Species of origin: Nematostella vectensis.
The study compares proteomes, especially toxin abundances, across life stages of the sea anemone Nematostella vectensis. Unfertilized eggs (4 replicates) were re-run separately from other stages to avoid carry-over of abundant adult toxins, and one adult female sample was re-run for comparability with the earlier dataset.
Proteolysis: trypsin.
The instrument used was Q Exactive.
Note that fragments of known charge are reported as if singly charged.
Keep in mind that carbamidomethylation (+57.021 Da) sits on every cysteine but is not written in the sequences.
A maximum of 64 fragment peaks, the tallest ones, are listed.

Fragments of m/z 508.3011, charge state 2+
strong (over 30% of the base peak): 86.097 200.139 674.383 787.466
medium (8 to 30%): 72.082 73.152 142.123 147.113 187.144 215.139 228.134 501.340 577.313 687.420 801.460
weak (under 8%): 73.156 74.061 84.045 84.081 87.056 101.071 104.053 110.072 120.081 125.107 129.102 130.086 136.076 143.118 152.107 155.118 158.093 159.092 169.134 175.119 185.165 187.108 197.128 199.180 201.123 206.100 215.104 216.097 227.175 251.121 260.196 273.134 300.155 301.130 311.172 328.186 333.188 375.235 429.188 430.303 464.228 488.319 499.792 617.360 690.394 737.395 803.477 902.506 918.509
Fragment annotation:
Imm-T: 74.061
Imm-K-NH3: 84.081
Imm-L/I: 86.097
Imm-N: 87.056
y(1)-H2O+: 129.102
y(1)-NH3+: 130.086
y(1)+: 147.113
Imm-W: 159.092
a(2)+: 187.144
b(2)-H2O+: 197.128
b(2)+: 215.139
y(2)+: 260.196
b(3)-H2O+: 311.172
internal NWAG: 429.188
y(4)+: 430.303
precursor-NH3++: 499.792
y(5)+: 501.340
y(6)+: 687.420
y(7)+: 801.460
y(8)+: 902.506
ID: LTNWAGILK [confident, 99%]
Modified residues: none; Molecular formula: C48H78N12O12; Mass error: +1.4 ppm; Share of listed intensity explained: 40%; Cleavages seen: 7 of 8; Neutral mass: 1014.588 Da; Order not shown by the fragments: G6-I7